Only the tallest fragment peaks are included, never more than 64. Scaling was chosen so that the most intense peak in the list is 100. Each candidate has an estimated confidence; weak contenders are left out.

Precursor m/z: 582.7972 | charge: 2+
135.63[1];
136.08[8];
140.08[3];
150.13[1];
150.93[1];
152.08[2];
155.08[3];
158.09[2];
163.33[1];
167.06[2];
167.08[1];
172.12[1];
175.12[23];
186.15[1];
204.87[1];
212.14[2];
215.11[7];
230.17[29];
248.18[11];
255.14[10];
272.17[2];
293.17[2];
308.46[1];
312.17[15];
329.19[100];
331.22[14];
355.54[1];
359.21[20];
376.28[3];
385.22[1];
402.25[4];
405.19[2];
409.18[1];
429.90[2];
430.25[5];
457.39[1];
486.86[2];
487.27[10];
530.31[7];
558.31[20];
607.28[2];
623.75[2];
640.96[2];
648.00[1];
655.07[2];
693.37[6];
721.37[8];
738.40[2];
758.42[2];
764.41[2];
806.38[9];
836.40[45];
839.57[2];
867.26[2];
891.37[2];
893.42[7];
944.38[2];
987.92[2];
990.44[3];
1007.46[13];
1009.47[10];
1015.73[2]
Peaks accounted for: {"175.12": "y1+", "272.17": "y2+", "329.19": "y3+", "607.28": "y5+", "806.38": "y8+", "359.21": "b1+", "430.25": "b2+", "487.27": "b3+", "558.31": "b4+", "721.37": "b5+", "836.40": "b6+", "893.42": "b7+", "158.09": "y1-NH3+", "255.14": "y2-NH3+", "312.17": "y3-NH3+", "331.22": "a1+", "402.25": "a2+", "530.31": "a4+", "693.37": "a5+", "155.08": "int. GP", "136.08": "Imm-Y", "230.17": "tag ion"}
Possible identities:
1) [TMT6plex]-EAGAYDGPR: secure
Mods: a TMT 6/10/11-plex tag on the N-terminus | Chemical formula: C47[13C]4H78N13[15N]O17 | Calculated monoisotopic mass: 1163.5774 Da | Precursor error: +2.1 ppm | Bond coverage: 8 of 8 | Protein: Protein disulfide-isomerase A3 (PDIA3, P30101) | Taxon: Homo sapiens | Peptide ends: one end was not made by the enzyme

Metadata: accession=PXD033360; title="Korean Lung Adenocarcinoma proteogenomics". Sample from Homo sapiens. The sample: material: lung tissue; clinical group: never-smoker lung adenocarcinoma without EGFR or ALK alteration; extract: tryptic peptides, high-pH reversed-phase fraction, global proteome; fraction: 5. The protease here was trypsin. Spectra from Q Exactive, fragmentation method HCD.